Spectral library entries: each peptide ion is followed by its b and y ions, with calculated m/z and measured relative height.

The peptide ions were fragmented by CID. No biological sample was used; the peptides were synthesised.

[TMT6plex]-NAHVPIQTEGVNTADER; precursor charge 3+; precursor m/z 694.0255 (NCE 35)
{651.378, 100} "b4" / {715.350, 42} "y13²⁺" / {861.514, 42} "b6" / {552.309, 34} "b3" / {888.958, 26} "b15²⁺" / {610.281, 24} "y11²⁺" / {1091.496, 20} "y10" / {495.728, 19} "y9²⁺"
{638.846, 19} "b10²⁺" / {304.162, 17} "y2" / {705.316, 17} "y6" / {990.449, 15} "y9" / {764.884, 9} "y14²⁺" / {1219.555, 9} "y11" / {431.261, 8} "b6²⁺" / {276.658, 7} "b3²⁺"
{326.192, 7} "b4²⁺" / {804.385, 7} "y7" / {415.250, 6} "b2" / {591.273, 6} "y5" / {546.252, 5} "y10²⁺" / {745.402, 5} "b12²⁺" / {374.719, 4} "b5²⁺" / {1429.692, 4} "y13"
{490.226, 3} "y4" / {795.925, 3} "b13²⁺" / {953.479, 3} "b16²⁺" / {989.573, 3} "b7" / {344.213, 2} "b1" / {419.188, 2} "y3" / {666.823, 2} "y12²⁺" / {831.444, 2} "b14²⁺"
{1332.639, 1} "y12"

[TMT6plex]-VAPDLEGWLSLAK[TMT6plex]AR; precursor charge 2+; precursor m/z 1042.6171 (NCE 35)
{1472.879, 100} "y11" / {1684.958, 98} "y13" / {612.355, 91} "b4" / {1230.752, 89} "y9" / {878.501, 62} "y14²⁺" / {400.276, 51} "b2" / {1755.995, 46} "y14" / {854.482, 45} "b6"
{736.943, 42} "y11²⁺" / {842.983, 42} "y13²⁺" / {329.239, 35} "b1" / {874.567, 35} "y6" / {987.651, 25} "y7" / {955.561, 23} "b14²⁺" / {1359.795, 23} "y10" / {911.504, 22} "b7"
{725.440, 16} "b5" / {1210.667, 15} "b9" / {1097.583, 14} "b8" / {1173.731, 13} "y8" / {920.043, 12} "b13²⁺" / {674.451, 11} "y4" / {787.535, 10} "y5" / {1910.115, 9} "b14"
{615.880, 8} "y9²⁺" / {603.414, 7} "y3" / {1587.906, 7} "y12" / {1297.699, 6} "b10" / {1481.820, 5} "b12" / {680.401, 3} "y10²⁺" / {794.456, 3} "y12²⁺" / {1410.783, 3} "b11"
{1839.078, 3} "b13" / {497.328, 2} "b3" / {587.369, 2} "y8²⁺" / {494.329, 1} "y7²⁺"

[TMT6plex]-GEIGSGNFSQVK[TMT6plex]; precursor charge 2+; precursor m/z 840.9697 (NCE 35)
{416.234, 100} "b2" / {1152.621, 97} "y9" / {376.276, 85} "y1" / {1305.664, 46} "b11" / {586.340, 45} "b4" / {690.435, 44} "y4" / {1206.595, 44} "b10" / {1265.705, 44} "y10"
{529.318, 38} "b3" / {475.344, 36} "y2" / {991.505, 32} "b8" / {1008.568, 29} "y7" / {1095.600, 25} "y8" / {1078.537, 21} "b9" / {673.372, 20} "b5" / {730.393, 19} "b6"
{603.403, 15} "y3" / {951.546, 15} "y6" / {844.436, 14} "b7" / {287.192, 12} "b1" / {476.277, 9} "y6²⁺" / {1394.748, 6} "y11" / {576.814, 3} "y9²⁺" / {633.356, 2} "y10²⁺"

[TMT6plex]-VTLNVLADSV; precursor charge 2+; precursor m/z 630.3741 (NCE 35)
{756.482, 100} "b5" / {869.566, 91} "b6" / {940.603, 78} "b7" / {1055.630, 48} "b8" / {504.266, 35} "y5" / {320.145, 17} "y3" / {657.413, 17} "b4" / {205.118, 13} "y2"
{391.182, 13} "y4" / {543.370, 9} "b3" / {603.335, 9} "y6" / {329.239, 4} "b1"

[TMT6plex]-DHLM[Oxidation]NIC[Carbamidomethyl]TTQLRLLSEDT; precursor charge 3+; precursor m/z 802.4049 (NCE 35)
{978.024, 100} "b14²⁺" / {921.482, 20} "b13²⁺" / {1086.061, 20} "b16²⁺" / {485.255, 17} "b6²⁺" / {730.347, 15} "b10²⁺" / {946.520, 15} "y8" / {1021.540, 15} "b15²⁺" / {718.856, 14} "y12²⁺"
{742.376, 12} "b4" / {864.940, 11} "b12²⁺" / {833.436, 10} "y7" / {786.889, 9} "b11²⁺" / {428.713, 8} "b5²⁺" / {969.503, 8} "b6" / {565.270, 7} "b7²⁺" / {775.398, 7} "y13²⁺"
{1143.575, 7} "b17²⁺" / {1436.705, 6} "y12" / {345.197, 5} "b1" / {451.167, 5} "y4" / {482.256, 5} "b2" / {595.340, 4} "b3" / {1276.674, 4} "y11" / {371.691, 3} "b4²⁺"
{677.335, 3} "y6" / {856.418, 3} "b5" / {1074.579, 3} "y9" / {1175.627, 3} "y10" / {564.251, 2} "y5" / {615.794, 2} "b8²⁺" / {666.318, 2} "b9²⁺" / {832.420, 1} "y14²⁺"
{962.479, 1} "y16²⁺" / {1031.009, 1} "y17²⁺"

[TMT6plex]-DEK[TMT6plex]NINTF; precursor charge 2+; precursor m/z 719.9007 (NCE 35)
{586.837, 100} "b6²⁺" / {637.361, 70} "b7²⁺" / {529.816, 39} "b5²⁺" / {473.274, 22} "b4²⁺" / {474.240, 18} "b2" / {345.197, 17} "b1" / {1094.604, 13} "y7" / {965.562, 11} "y6"
{1058.625, 6} "b5" / {945.541, 5} "b4" / {831.498, 4} "b3" / {483.285, 2} "y6²⁺" / {547.806, 2} "y7²⁺" / {1172.668, 2} "b6" / {494.261, 1} "y4"

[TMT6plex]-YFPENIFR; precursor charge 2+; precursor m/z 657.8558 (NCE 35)
{775.410, 100} "y6" / {922.478, 94} "y7" / {540.302, 91} "b2" / {549.314, 84} "y4" / {766.397, 73} "b4" / {880.440, 67} "b5" / {393.234, 65} "b1" / {993.524, 54} "b6"
{1140.593, 34} "b7" / {637.355, 10} "b3" / {322.187, 5} "y2" / {435.271, 4} "y3" / {678.357, 3} "y5" / {461.743, 1} "y7²⁺"

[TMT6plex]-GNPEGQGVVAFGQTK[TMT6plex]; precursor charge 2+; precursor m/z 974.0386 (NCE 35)
{880.509, 100} "y6" / {1067.568, 72} "b9" / {1320.747, 68} "y11" / {662.403, 66} "y4" / {809.472, 66} "y5" / {1546.843, 62} "y13" / {1135.667, 61} "y9" / {627.330, 58} "b4"
{1138.605, 51} "b10" / {812.410, 49} "b6" / {1285.674, 45} "b11" / {869.431, 44} "b7" / {401.235, 41} "b2" / {979.577, 37} "y7" / {477.323, 23} "y2" / {376.276, 20} "y1"
{1470.754, 17} "b13" / {684.351, 16} "b5" / {773.925, 15} "y13²⁺" / {1571.802, 14} "b14" / {1078.646, 13} "y8" / {1263.726, 11} "y10" / {1342.695, 9} "b12" / {605.382, 8} "y3"
{1449.790, 6} "y12" / {498.287, 5} "b3" / {287.192, 4} "b1" / {1660.886, 4} "y14" / {568.337, 2} "y9²⁺" / {539.827, 1} "y8²⁺" / {830.946, 1} "y14²⁺" / {968.500, 1} "b8"

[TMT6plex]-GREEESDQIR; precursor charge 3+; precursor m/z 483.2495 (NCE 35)
{516.743, 100} "b7²⁺" / {416.262, 47} "y3" / {580.773, 46} "b8²⁺" / {618.321, 15} "y5" / {637.315, 15} "b9²⁺" / {351.193, 13} "b4²⁺" / {175.119, 10} "y1" / {747.363, 9} "y6"
{531.289, 6} "y4" / {286.671, 5} "b3²⁺" / {459.230, 5} "b6²⁺" / {572.335, 4} "b3" / {222.150, 3} "b2²⁺" / {288.203, 3} "y2" / {876.406, 3} "y7" / {1160.538, 2} "b8"

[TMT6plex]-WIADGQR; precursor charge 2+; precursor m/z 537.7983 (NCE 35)
{715.398, 100} "b4" / {360.199, 92} "y3" / {900.478, 14} "b6" / {659.347, 13} "y6" / {416.250, 11} "b1" / {175.119, 10} "y1" / {600.371, 9} "b3" / {546.263, 4} "y5"
{772.419, 4} "b5" / {475.226, 2} "y4"

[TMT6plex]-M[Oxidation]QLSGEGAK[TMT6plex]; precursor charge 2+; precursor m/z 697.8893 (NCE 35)
{504.334, 100} "y3" / {777.430, 72} "y6" / {891.444, 59} "b6" / {890.514, 45} "y7" / {376.276, 44} "y1" / {633.377, 36} "y4" / {505.264, 35} "b2" / {690.398, 35} "y5"
{1018.573, 35} "y8" / {1019.503, 35} "b8" / {618.348, 33} "b3" / {377.206, 24} "b1" / {447.313, 10} "y2" / {705.380, 8} "b4" / {762.402, 7} "b5" / {948.466, 7} "b7"
{345.703, 4} "y5²⁺" / {317.192, 1} "y4²⁺"

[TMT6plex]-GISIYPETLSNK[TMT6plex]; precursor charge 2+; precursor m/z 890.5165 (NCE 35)
{1017.578, 100} "y7" / {763.455, 79} "b5" / {1180.641, 57} "y8" / {600.392, 47} "b4" / {487.308, 34} "b3" / {1380.757, 23} "y10" / {577.351, 17} "y3" / {400.276, 16} "b2"
{791.482, 15} "y5" / {989.551, 11} "b7" / {1293.725, 11} "y9" / {1203.682, 10} "b9" / {287.192, 8} "b1" / {376.276, 8} "y1" / {690.435, 8} "y4" / {490.319, 6} "y2"
{1404.757, 6} "b11" / {1090.598, 5} "b8" / {1290.714, 4} "b10" / {1493.841, 3} "y11" / {590.824, 2} "y8²⁺" / {860.508, 2} "b6" / {920.525, 2} "y6"